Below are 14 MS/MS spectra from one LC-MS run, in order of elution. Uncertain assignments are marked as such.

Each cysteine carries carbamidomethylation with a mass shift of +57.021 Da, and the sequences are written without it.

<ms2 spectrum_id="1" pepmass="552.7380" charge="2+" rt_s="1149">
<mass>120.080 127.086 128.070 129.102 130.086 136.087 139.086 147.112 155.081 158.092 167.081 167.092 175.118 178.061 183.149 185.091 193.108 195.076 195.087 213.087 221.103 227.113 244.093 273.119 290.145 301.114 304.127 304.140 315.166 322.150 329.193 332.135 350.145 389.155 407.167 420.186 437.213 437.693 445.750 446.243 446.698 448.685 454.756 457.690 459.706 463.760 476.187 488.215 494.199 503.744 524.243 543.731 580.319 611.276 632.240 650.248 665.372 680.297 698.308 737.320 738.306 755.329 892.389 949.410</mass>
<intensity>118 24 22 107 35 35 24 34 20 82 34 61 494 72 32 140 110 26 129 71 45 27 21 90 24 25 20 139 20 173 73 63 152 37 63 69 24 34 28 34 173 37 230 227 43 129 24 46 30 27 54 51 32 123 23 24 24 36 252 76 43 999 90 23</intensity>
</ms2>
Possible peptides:
* [+26.0157]-EGHGSSSFDR, probability 0.90
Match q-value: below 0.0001
Source protein: Pre-mRNA-splicing factor 38B (PRPF38B, Q5VTL8)
Neutral mass: 1103.461 Da
Ions assigned: 175.12 y1+ | 290.15 y2+ | 437.21 y3+ | 524.24 y4+ | 611.28 y5+ | 698.31 y6+ | 755.33 y7+ | 892.39 y8+ | 446.70 y8++ | 949.41 y9+ | 213.09 b2+ | 350.15 b3+ | 407.17 b4+ | 494.20 b5+ | 158.09 y1-NH3+ | 273.12 y2-NH3+ | 420.19 y3-NH3+ | 680.30 y6-H2O+ | 737.32 y7-H2O+ | 738.31 y7-NH3+ | 437.69 y8-H2O++ | 195.08 b2-H2O+ | 332.14 b3-H2O+ | 389.16 b4-H2O+ | 476.19 b5-H2O+ | 650.25 b7-H2O+ | 128.07 a1+ | 185.09 a2+ | 322.15 a3+ | 543.73 prec-H2O++ | 167.09 int(GH-CO) | 195.09 int(GH) | 120.08 imm(F)

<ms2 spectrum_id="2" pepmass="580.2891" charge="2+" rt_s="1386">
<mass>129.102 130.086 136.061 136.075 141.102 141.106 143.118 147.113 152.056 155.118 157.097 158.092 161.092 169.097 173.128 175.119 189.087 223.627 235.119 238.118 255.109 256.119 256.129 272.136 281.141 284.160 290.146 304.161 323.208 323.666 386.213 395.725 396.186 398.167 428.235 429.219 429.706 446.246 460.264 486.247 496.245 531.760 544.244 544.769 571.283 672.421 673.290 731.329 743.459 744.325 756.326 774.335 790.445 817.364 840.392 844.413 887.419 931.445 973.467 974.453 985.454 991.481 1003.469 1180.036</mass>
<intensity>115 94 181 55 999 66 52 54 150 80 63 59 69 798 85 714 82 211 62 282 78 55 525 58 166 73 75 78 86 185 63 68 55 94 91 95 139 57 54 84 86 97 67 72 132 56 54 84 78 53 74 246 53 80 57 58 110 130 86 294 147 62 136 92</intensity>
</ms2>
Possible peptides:
* [+26.0157]-AASLTEDRDR, probability 0.85
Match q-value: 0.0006
Source protein: Eukaryotic translation initiation factor 4 gamma 1 (EIF4G1, Q04637)
Neutral mass: 1158.564 Da
Ions assigned: 175.12 y1+ | 290.15 y2+ | 446.25 y3+ | 396.19 y6++ | 991.48 y8+ | 496.25 y8++ | 531.76 y9++ | 169.10 b2+ | 256.13 b3+ | 985.45 b9+ | 158.09 y1-NH3+ | 272.14 y2-H2O+ | 428.24 y3-H2O+ | 429.22 y3-NH3+ | 544.24 y4-NH3+ | 673.29 y5-NH3+ | 774.34 y6-NH3+ | 887.42 y7-NH3+ | 973.47 y8-H2O+ | 974.45 y8-NH3+ | 238.12 b3-H2O+ | 141.10 a2+ | 571.28 prec-H2O++

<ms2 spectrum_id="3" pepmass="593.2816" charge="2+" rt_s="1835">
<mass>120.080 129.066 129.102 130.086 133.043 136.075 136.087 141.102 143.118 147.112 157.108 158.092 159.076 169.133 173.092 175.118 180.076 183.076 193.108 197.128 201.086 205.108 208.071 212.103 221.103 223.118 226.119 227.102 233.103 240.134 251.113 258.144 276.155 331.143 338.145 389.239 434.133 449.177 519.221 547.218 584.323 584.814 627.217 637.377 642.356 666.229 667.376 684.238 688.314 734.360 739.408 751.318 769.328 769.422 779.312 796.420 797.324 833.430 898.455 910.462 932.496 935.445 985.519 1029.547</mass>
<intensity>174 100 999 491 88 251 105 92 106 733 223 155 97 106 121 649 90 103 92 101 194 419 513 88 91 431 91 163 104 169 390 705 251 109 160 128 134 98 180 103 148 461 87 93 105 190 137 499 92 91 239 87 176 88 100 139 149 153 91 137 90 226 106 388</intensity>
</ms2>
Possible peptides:
* [+26.0157]-SHSECGIIEK, probability 0.90
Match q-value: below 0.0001
Source protein: Probable ATP-dependent RNA helicase DDX20 (DDX20, Q9UHI6)
Neutral mass: 1184.549 Da
Ions assigned: 147.11 y1+ | 276.16 y2+ | 389.24 y3+ | 935.45 y8+ | 251.11 b2+ | 338.15 b3+ | 627.22 b5+ | 684.24 b6+ | 797.32 b7+ | 129.10 y1-H2O+ | 130.09 y1-NH3+ | 258.14 y2-H2O+ | 233.10 b2-H2O+ | 449.18 b4-H2O+ | 666.23 b6-H2O+ | 779.31 b7-H2O+ | 223.12 a2+ | 769.33 a7+ | 331.14 int(CGI) | 434.13 int(SECG) | 133.04 imm(C(cam))

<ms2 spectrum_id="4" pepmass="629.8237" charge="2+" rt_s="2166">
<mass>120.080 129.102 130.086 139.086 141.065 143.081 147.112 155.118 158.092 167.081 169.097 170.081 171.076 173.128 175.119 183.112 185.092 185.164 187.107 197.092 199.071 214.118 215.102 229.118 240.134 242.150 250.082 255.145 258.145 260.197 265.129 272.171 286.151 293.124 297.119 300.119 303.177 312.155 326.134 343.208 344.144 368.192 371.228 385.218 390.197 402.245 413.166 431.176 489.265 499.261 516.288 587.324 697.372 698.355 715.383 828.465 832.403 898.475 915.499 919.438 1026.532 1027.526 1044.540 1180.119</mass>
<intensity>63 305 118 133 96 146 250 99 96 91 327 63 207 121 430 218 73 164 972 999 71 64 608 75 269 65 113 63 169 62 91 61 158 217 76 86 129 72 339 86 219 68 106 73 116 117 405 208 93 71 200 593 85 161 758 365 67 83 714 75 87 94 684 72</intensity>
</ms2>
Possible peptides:
* [+26.0157]-STESLQANVQR, probability 0.90
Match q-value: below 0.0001
Source protein: Large ribosomal subunit protein eL13 (RPL13, P26373)
Neutral mass: 1257.633 Da
Ions assigned: 175.12 y1+ | 303.18 y2+ | 402.25 y3+ | 516.29 y4+ | 587.32 y5+ | 715.38 y6+ | 828.47 y7+ | 915.50 y8+ | 1044.54 y9+ | 215.10 b2+ | 344.14 b3+ | 431.18 b4+ | 158.09 y1-NH3+ | 286.15 y2-NH3+ | 385.22 y3-NH3+ | 499.26 y4-NH3+ | 698.36 y6-NH3+ | 898.48 y8-NH3+ | 1026.53 y9-H2O+ | 197.09 b2-H2O+ | 326.13 b3-H2O+ | 413.17 b4-H2O+ | 187.11 a2+ | 214.12 int(NV) | 242.15 int(LQ) | 1027.53 y9-H2O+ iso1

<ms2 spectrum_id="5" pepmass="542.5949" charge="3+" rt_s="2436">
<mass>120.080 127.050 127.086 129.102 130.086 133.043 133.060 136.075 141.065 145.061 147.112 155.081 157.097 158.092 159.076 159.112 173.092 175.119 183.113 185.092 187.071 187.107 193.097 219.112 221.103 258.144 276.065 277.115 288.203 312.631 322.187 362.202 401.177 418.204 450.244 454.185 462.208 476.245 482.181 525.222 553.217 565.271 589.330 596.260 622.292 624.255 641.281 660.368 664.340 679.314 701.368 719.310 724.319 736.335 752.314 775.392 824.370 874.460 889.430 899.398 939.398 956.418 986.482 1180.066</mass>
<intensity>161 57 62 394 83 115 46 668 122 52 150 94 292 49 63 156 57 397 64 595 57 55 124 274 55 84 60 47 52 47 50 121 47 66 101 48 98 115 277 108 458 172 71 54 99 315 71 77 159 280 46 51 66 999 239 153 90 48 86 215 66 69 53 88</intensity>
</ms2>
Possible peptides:
* [+26.0157]-HGTCAAQVDALNSQK, probability 0.85
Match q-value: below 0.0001
Source protein: Ribonuclease T2 (RNASET2, O00584)
Neutral mass: 1624.763 Da
Ions assigned: 147.11 y1+ | 362.20 y3+ | 476.25 y4+ | 589.33 y5+ | 660.37 y6+ | 775.39 y7+ | 874.46 y8+ | 221.10 b2+ | 482.18 b4+ | 553.22 b5+ | 277.12 b5++ | 624.26 b6+ | 312.63 b6++ | 752.31 b7+ | 129.10 y1-H2O+ | 130.09 y1-NH3+ | 258.14 y2-NH3+ | 173.09 y3-NH3++ | 454.19 a4+ | 525.22 a5+ | 596.26 a6+ | 724.32 a7+ | 133.04 imm(C(cam))

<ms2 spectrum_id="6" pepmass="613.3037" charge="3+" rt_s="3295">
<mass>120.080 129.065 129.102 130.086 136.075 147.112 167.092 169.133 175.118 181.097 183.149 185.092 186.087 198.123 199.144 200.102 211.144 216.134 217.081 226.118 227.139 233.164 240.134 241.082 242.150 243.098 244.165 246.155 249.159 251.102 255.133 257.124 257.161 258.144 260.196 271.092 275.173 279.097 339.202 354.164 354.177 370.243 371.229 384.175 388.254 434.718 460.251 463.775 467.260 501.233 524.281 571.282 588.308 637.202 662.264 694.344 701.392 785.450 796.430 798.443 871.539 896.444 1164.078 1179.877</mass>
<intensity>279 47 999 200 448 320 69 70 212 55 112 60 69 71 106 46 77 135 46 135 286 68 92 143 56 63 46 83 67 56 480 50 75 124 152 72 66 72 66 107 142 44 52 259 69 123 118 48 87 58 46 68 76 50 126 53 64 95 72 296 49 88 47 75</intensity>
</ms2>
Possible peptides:
* [+26.0157]-IDEYDYSKPIQGQQK, probability 0.90
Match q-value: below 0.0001
Source protein: Succinate dehydrogenase [ubiquinone] flavoprotein subunit, mitochondrial (SDHA, P31040)
Neutral mass: 1836.889 Da
Ions assigned: 147.11 y1+ | 275.17 y2+ | 460.25 y4+ | 588.31 y5+ | 701.39 y6+ | 798.44 y7+ | 463.78 y8++ | 255.13 b2+ | 384.18 b3+ | 662.26 b5+ | 129.10 y1-H2O+ | 130.09 y1-NH3+ | 257.16 y2-H2O+ | 258.14 y2-NH3+ | 571.28 y5-NH3+ | 227.14 a2+ | 339.20 int(PIQ) | 524.28 int(PIQGQ) | 136.08 imm(Y)

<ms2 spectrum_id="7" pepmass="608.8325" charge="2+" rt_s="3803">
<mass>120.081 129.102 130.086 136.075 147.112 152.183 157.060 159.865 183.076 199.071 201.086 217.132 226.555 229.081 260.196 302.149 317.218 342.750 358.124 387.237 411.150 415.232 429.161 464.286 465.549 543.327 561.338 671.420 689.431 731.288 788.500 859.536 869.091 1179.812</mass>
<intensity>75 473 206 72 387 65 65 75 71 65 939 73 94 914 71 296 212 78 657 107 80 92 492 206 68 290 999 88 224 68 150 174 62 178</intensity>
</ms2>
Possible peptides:
* [+26.0157]-SDEAVKPFGLK, probability 0.90
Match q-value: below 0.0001
Source protein: Fatty acid synthase (FASN, P49327)
Neutral mass: 1215.650 Da
Ions assigned: 147.11 y1+ | 260.20 y2+ | 317.22 y3+ | 464.29 y4+ | 561.34 y5+ | 689.43 y6+ | 788.50 y7+ | 859.54 y8+ | 229.08 b2+ | 358.12 b3+ | 429.16 b4+ | 129.10 y1-H2O+ | 130.09 y1-NH3+ | 411.15 b4-H2O+ | 201.09 a2+ | 302.15 int(PFG) | 415.23 int(PFGL) | 120.08 imm(F)

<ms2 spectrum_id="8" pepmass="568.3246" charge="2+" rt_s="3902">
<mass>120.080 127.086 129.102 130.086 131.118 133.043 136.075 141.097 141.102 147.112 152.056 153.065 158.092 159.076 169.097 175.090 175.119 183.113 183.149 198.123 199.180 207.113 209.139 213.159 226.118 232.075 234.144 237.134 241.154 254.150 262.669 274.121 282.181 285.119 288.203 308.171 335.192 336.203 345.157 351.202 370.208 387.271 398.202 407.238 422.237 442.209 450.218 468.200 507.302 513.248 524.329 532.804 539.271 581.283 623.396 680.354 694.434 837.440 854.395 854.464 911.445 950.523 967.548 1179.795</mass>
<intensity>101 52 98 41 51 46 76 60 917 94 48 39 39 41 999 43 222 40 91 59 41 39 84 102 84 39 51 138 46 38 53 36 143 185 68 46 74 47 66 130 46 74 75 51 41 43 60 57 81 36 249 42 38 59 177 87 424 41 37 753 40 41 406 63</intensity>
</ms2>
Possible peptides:
* [+26.0157]-AALCAVHVIR, probability 0.65
Neutral mass: 1134.635 Da
Ions assigned: 175.12 y1+ | 288.20 y2+ | 387.27 y3+ | 524.33 y4+ | 623.40 y5+ | 694.43 y6+ | 854.46 y7+ | 967.55 y8+ | 169.10 b2+ | 282.18 b3+ | 442.21 b4+ | 513.25 b5+ | 158.09 y1-NH3+ | 507.30 y4-NH3+ | 837.44 y7-NH3+ | 950.52 y8-NH3+ | 141.10 a2+ | 209.14 int(VH-CO) | 213.16 int(VI) | 232.08 int(CA) | 237.13 int(VH) | 274.12 int(LC) | 308.17 int(AVH) | 336.20 int(VHV) | 345.16 int(ALC) | 407.24 int(AVHV) | 468.20 int(CAVH) | 133.04 imm(C(cam))

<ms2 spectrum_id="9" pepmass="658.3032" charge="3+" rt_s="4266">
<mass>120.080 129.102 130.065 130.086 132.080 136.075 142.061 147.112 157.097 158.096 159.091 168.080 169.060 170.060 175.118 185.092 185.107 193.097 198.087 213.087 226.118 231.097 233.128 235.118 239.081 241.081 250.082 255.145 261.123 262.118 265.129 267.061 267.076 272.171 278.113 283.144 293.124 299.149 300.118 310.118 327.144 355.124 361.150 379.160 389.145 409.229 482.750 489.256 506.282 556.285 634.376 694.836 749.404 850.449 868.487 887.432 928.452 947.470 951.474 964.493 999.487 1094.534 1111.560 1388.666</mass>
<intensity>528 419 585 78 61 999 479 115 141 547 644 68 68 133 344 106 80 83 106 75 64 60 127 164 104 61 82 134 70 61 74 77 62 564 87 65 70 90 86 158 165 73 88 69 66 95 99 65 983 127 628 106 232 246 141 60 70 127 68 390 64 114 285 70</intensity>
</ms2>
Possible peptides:
* [+26.0157]-NWEEGGYFNTDKPHPR, probability 0.85
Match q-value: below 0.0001
Source protein: Fatty acid CoA ligase Acsl3 (ACSL3, O95573)
Neutral mass: 1971.888 Da
Ions assigned: 175.12 y1+ | 272.17 y2+ | 409.23 y3+ | 506.28 y4+ | 634.38 y5+ | 749.40 y6+ | 850.45 y7+ | 964.49 y8+ | 482.75 y8++ | 1111.56 y9+ | 556.29 y9++ | 1388.67 y12+ | 694.84 y12++ | 327.14 b2+ | 255.15 y2-NH3+ | 489.26 y4-NH3+ | 947.47 y8-NH3+ | 1094.53 y9-NH3+ | 310.12 b2-NH3+ | 299.15 a2+ | 235.12 int(PH) | 262.12 int(FN) | 278.11 int(GGY) | 120.08 imm(F) | 136.08 imm(Y) | 159.09 imm(W)

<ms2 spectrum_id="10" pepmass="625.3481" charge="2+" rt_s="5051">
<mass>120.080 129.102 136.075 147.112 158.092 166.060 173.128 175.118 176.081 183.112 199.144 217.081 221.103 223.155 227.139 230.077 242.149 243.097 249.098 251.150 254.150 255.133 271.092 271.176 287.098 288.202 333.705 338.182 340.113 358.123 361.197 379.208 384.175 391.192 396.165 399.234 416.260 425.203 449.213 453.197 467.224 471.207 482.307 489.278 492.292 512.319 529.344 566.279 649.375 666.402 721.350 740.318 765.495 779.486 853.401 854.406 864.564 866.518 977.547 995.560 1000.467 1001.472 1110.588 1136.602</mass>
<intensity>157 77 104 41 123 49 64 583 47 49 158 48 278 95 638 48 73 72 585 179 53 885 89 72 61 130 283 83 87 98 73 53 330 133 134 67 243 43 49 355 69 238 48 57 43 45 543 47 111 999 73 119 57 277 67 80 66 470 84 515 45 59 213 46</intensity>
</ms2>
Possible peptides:
* [+26.0157]-IDESIHLQLR, probability 0.90
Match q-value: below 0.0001
Source protein: Eukaryotic translation initiation factor 3 subunit L (EIF3L, Q9Y262)
Neutral mass: 1248.682 Da
Ions assigned: 175.12 y1+ | 288.20 y2+ | 416.26 y3+ | 529.34 y4+ | 666.40 y5+ | 333.71 y5++ | 779.49 y6+ | 866.52 y7+ | 995.56 y8+ | 1110.59 y9+ | 255.13 b2+ | 384.18 b3+ | 471.21 b4+ | 721.35 b6+ | 158.09 y1-NH3+ | 271.18 y2-NH3+ | 399.23 y3-NH3+ | 512.32 y4-NH3+ | 649.38 y5-NH3+ | 977.55 y8-H2O+ | 489.28 y8-H2O++ | 453.20 b4-H2O+ | 566.28 b5-H2O+ | 227.14 a2+ | 217.08 int(ES) | 223.16 int(IH-CO) | 242.15 int(LQ) | 251.15 int(IH) | 338.18 int(SIH) | 379.21 int(HLQ) | 467.22 int(ESIH) | 492.29 int(IHLQ)

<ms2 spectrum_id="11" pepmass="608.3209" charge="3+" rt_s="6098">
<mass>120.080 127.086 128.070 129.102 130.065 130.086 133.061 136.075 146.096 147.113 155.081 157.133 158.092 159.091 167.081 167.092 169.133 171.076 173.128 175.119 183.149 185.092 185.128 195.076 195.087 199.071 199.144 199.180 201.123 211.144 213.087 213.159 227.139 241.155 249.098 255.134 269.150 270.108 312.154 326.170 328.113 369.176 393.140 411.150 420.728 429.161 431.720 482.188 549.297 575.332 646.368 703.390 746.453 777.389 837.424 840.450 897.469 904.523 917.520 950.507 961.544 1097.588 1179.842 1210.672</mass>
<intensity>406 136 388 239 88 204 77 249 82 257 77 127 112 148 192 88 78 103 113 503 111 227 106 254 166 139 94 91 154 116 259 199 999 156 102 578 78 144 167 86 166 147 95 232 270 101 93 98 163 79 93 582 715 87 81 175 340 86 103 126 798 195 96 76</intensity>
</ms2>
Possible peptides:
* [+26.0157]-EGDTAILSLGHGAMVAVR, probability 0.90
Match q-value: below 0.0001
Source protein: tRNA (adenine(58)-N(1))-methyltransferase catalytic subunit TRMT61A (TRMT61A, Q96FX7)
Neutral mass: 1821.941 Da
Ions assigned: 175.12 y1+ | 575.33 y5+ | 646.37 y6+ | 703.39 y7+ | 840.45 y8+ | 420.73 y8++ | 897.47 y9+ | 1097.59 y11+ | 549.30 y11++ | 1210.67 y12+ | 213.09 b2+ | 328.11 b3+ | 429.16 b4+ | 158.09 y1-NH3+ | 195.08 b2-H2O+ | 411.15 b4-H2O+ | 482.19 b5-H2O+ | 128.07 a1+ | 185.09 a2+

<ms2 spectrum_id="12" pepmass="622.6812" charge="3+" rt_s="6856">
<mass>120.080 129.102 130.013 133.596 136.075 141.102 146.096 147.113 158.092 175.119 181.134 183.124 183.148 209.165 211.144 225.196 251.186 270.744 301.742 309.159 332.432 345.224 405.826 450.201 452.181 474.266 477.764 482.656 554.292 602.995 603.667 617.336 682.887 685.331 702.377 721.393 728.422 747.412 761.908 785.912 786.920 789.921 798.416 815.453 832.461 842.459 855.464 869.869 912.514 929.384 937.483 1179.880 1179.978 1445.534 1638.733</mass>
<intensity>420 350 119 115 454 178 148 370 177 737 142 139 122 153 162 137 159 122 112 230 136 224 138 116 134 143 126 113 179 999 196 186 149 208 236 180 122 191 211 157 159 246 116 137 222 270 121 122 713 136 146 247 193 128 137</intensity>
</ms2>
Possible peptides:
* [+26.0157]-RLEEMLRPLVEEGLR, probability 0.85
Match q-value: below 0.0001
Source protein: Delta-aminolevulinic acid dehydratase (ALAD, P13716)
Neutral mass: 1865.022 Da
Ions assigned: 175.12 y1+ | 345.22 y3+ | 474.27 y4+ | 702.38 y6+ | 815.45 y7+ | 912.51 y8+ | 721.39 y12++ | 785.91 y13++ | 842.46 y14++ | 183.12 b1+ | 554.29 b4+ | 685.33 b5+ | 798.42 b6+ | 477.76 b7++ | 789.92 b13++ | 158.09 y1-NH3+ | 937.48 b7-NH3+

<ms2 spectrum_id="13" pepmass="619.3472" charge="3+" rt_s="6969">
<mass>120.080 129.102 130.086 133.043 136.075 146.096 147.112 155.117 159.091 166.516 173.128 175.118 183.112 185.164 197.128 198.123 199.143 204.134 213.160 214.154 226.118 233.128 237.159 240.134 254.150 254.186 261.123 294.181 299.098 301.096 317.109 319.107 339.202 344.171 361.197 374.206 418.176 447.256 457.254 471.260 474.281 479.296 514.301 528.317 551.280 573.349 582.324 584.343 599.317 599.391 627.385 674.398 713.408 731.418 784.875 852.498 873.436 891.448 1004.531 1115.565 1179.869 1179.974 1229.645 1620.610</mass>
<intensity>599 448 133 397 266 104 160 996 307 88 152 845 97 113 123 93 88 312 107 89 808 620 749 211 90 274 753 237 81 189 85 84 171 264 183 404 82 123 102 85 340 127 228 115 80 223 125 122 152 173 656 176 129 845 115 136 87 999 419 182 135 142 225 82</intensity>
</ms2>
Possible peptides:
* [+26.0157]-VKPYLPQICGTVLWR, probability 0.85
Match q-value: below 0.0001
Source protein: Splicing factor 3B subunit 1 (SF3B1, O75533)
Neutral mass: 1855.020 Da
Ions assigned: 175.12 y1+ | 361.20 y2+ | 474.28 y3+ | 573.35 y4+ | 674.40 y5+ | 731.42 y6+ | 891.45 y7+ | 1004.53 y8+ | 1229.65 y10+ | 254.19 b2+ | 514.30 b4+ | 627.39 b5+ | 852.50 b7+ | 344.17 y2-NH3+ | 457.25 y3-NH3+ | 713.41 y6-H2O+ | 873.44 y7-H2O+ | 1115.57 y9-NH3+ | 237.16 b2-NH3+ | 599.39 a5+ | 185.16 int(VL-CO) | 198.12 int(PQ-CO) | 213.16 int(VL) | 226.12 int(PQ) | 233.13 int(PY-CO) | 261.12 int(PY) | 301.10 int(CGT-H2O) | 319.11 int(CGT) | 339.20 int(LPQ) | 374.21 int(PYL) | 418.18 int(CGTV) | 471.26 int(PYLP) | 599.32 int(PYLPQ) | 133.04 imm(C(cam)) | 136.08 imm(Y) | 159.09 imm(W)

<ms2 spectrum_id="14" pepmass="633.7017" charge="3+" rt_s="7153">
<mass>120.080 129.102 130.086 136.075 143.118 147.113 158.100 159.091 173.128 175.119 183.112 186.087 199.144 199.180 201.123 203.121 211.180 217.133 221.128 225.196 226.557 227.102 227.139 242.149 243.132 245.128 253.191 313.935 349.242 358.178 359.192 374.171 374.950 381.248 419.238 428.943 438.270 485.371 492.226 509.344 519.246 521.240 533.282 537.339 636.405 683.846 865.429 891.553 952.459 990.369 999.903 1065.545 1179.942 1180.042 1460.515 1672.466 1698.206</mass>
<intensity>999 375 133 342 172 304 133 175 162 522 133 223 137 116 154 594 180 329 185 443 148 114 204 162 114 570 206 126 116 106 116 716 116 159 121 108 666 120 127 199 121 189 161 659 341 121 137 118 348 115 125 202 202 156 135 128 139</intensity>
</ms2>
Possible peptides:
* [+26.0157]-ILQGVVVVLSGFQNPFR, probability 0.90
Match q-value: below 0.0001
Source protein: DNA repair protein XRCC1 (XRCC1, P18887)
Neutral mass: 1898.083 Da
Ions assigned: 175.12 y1+ | 419.24 y3+ | 533.28 y4+ | 865.43 y7+ | 952.46 y8+ | 1065.55 y9+ | 253.19 b2+ | 381.25 b3+ | 438.27 b4+ | 537.34 b5+ | 636.41 b6+ | 225.20 a2+ | 509.34 a5+ | 120.08 imm(F)

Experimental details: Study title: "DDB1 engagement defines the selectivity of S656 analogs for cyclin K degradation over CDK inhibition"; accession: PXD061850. Organism of origin: Homo sapiens. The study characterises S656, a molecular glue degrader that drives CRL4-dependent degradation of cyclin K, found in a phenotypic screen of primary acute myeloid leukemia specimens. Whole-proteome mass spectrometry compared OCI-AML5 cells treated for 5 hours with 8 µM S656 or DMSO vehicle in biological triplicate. Conditions of this sample: strain: OCI-AML5; material: cells. Digestion was done with trypsin. Acquisition details: instrument Q Exactive HF, fragmentation HCD.